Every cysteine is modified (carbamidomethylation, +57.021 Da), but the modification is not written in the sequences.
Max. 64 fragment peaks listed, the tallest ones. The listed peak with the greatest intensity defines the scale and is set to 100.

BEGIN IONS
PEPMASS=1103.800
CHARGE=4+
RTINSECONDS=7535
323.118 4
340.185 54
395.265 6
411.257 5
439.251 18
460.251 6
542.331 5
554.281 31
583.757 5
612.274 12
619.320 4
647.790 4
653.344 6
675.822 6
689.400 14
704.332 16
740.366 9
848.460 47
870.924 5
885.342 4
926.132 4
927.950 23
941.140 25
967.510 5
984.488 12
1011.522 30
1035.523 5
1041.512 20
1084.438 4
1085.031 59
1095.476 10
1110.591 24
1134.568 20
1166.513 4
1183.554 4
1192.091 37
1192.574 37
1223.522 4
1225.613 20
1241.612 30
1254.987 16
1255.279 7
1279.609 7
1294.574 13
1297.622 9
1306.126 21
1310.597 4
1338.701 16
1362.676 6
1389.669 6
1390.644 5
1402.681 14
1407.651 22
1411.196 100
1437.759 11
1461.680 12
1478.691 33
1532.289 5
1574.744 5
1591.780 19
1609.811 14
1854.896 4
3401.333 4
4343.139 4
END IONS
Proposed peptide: IAPIFFNTMEDAGALPIEVDVSNLNMGDVIDVYPYKGEVR [99%]
PTMs: none
Elemental formula: C199H307N47O62S2
Monoisotopic mass: 4411.1756 Da
Intensity explained: 81%
Cleavages seen: 26 of 39
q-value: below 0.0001
Source protein: Aconitate hydratase B (acnB, P36683)
Species: Escherichia coli
Precursor neutral mass: 4411.171 Da
Peak identities:
1411.20,y25²⁺
1085.03,y19²⁺
340.19,int PIE
848.46,y7
1192.09,y21²⁺
1478.69,b14
554.28,int PIEVD
1241.61,y22²⁺
1011.52,y8
941.14,y25³⁺
1110.59,y9
927.95,y16²⁺
1407.65,b13
1306.13,y23²⁺
1225.61,y10
1134.57,y20²⁺
1041.51,y18²⁺
1591.78,b15
439.25,int PIEV
1338.70,y11
1402.68,y25-NH3²⁺
689.40,b6
1609.81,y14
984.49,y17²⁺
1461.68,b14-NH3
1437.76,y12
1297.62,y23-NH3²⁺
1279.61,b11
395.27,b4
1362.68,y24²⁺
653.34,int PIEVDV
460.25,y4
870.92,y15²⁺
542.33,b5
1390.64,b13-NH3
1574.74,b15-NH3
1035.52,b9
1854.90,y16
1183.55,y21-NH3²⁺
619.32,int PIFFN

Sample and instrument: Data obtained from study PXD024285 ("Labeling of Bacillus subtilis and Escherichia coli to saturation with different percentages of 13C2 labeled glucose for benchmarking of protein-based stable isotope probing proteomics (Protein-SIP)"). Species listed for the study: Escherichia coli and Bacillus subtilis subsp. subtilis 6051-HGW. Sample conditions: strain: K12; material: cells; medium: M9 minimal medium with glucose; treatment: glucose-2-13C labeling; dose: 0% 13C2 glucose (natural abundance). Proteins were subjected to digestion with trypsin. For these measurements the instrument was Q Exactive Plus and fragmentation was done by HCD.